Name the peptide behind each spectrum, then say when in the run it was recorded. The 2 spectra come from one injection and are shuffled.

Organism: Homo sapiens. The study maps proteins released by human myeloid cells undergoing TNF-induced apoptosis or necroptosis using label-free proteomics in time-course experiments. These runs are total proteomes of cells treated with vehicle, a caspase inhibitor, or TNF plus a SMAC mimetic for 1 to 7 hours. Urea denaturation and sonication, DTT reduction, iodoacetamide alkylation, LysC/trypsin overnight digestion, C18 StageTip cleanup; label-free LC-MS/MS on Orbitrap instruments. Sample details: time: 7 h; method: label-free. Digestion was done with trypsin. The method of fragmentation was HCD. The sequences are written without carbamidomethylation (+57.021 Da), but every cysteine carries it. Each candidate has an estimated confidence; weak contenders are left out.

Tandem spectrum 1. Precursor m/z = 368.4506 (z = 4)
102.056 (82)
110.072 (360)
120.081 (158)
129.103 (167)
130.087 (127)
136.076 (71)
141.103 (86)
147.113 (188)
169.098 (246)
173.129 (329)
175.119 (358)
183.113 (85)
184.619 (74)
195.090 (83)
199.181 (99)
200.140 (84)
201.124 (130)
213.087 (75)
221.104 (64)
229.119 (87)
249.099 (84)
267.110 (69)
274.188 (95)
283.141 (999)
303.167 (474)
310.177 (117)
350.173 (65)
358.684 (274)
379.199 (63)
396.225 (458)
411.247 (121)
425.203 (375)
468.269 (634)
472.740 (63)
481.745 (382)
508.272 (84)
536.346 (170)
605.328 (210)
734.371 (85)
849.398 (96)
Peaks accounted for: 283.14 = b3 | 468.27 = y4 | 303.17 = y5^2+ | 396.23 = b4 | 481.75 = y8^2+ | 425.20 = y7^2+ | 110.07 = imm. H | 175.12 = y1 | 358.68 = y6-H2O^2+ | 169.10 = b2 | 605.33 = y5 | 201.12 = internal-LD-CO | 411.25 = y3 | 849.40 = y7 | 274.19 = y2 | 229.12 = internal-LD | 141.10 = a2 | 734.37 = y6 | 249.10 = internal-EH-H2O | 195.09 = internal-HG | 102.06 = imm. E | 267.11 = internal-EH | 379.20 = b4-NH3 | 472.74 = y8-H2O^2+
Sequences that fit:
1. PANILLDEHGHVR 99%
Retention time: 42.7 min

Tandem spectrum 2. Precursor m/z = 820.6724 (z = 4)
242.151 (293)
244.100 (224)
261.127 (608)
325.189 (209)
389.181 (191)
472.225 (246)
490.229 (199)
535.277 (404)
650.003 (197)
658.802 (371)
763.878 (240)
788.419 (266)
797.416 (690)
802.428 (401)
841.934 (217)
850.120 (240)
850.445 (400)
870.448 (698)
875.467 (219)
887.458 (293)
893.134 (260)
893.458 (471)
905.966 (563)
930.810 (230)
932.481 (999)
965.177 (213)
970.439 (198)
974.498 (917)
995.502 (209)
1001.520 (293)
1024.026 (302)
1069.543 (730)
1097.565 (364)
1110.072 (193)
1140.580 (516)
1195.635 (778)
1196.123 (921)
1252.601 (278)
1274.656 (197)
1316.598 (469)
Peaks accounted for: 932.48 = y9 | 974.50 = y19^2+ | 1195.64 = y23^2+ | 1069.54 = y10 | 870.45 = y17^2+ | 797.42 = y23^3+ | 261.13 = b2 | 905.97 = y18^2+ | 1140.58 = y11 | 535.28 = y10^2+ | 1097.57 = y21^2+ | 1024.03 = y20^2+ | 893.13 = y26^3+ | 472.23 = b4-H2O | 850.12 = y25^3+ | 930.81 = y27^3+ | 875.47 = y8 | 841.93 = y16^2+ | 325.19 = b3-CH4SO | 490.23 = b4 | 970.44 = b9-NH3 | 650.00 = y19^3+ | 1274.66 = y25^2+ | 389.18 = b3
Sequences that fit:
1. LM[Oxidation]QTLEGTPVFVHAGPFANIAHGNSSIIADR 99%
Retention time: 89.9 min